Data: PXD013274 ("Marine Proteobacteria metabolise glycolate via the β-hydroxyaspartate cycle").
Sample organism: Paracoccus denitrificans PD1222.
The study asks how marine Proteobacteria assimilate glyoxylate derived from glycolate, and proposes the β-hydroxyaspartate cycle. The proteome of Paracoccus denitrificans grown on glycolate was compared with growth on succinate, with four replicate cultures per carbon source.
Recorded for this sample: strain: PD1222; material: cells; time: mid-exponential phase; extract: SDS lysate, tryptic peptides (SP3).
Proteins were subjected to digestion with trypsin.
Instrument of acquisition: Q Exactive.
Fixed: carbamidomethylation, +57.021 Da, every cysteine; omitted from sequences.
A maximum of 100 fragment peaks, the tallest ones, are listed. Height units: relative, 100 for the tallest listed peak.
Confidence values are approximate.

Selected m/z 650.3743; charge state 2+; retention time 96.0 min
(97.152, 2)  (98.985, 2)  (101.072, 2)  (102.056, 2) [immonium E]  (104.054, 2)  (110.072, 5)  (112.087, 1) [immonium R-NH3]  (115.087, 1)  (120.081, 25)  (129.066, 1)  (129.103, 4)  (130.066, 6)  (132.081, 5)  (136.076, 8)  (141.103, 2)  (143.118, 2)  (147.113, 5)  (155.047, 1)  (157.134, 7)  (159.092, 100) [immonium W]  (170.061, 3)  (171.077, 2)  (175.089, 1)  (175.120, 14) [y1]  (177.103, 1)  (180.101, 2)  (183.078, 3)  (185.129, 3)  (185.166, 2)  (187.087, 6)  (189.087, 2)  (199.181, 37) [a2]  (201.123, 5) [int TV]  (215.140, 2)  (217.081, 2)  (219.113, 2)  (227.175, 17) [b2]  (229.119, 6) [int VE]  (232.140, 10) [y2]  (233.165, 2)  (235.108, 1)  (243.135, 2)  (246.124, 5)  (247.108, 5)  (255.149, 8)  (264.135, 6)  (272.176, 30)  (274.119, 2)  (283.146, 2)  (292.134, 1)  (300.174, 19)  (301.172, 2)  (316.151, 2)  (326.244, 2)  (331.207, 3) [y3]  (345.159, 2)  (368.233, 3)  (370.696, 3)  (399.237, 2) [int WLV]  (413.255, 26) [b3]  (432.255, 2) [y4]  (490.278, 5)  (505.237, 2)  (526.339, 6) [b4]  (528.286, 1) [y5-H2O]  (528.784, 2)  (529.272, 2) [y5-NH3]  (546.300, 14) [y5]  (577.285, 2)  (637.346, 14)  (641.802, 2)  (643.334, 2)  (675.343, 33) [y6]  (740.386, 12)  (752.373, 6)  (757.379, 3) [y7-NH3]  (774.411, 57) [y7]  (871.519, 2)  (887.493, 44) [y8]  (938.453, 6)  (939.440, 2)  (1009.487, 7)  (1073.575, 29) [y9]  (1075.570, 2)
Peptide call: LLWLVENTVGR (prob. 99%)
Precursor error: -0.5 ppm
Backbone bonds with an ion: 9 of 10
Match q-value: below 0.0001
Source protein: 7-carboxy-7-deazaguanine synthase (queE, A1B9Q3)